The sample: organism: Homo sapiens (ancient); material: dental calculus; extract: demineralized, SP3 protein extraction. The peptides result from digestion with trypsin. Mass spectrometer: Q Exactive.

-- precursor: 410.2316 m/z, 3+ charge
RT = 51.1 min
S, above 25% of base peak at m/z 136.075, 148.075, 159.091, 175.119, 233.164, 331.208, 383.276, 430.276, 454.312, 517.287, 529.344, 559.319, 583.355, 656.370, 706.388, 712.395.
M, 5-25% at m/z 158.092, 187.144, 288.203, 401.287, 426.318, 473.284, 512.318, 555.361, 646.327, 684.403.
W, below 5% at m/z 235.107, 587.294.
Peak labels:
158.09,y1-NH3+
159.09,immonium W
175.12,y1+
331.21,y3+
383.28,b3+
426.32,a4+
454.31,b4+
517.29,y4+
555.36,a5+
583.36,b5+
646.33,y5+
684.40,a6+
712.40,b6+
First choice: RILAEEWGVR
Est. probability: 99%
Mods: none
Error: +0.5 ppm
Bond coverage: 6 of 9
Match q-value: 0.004
Neutral mass: 1227.673 Da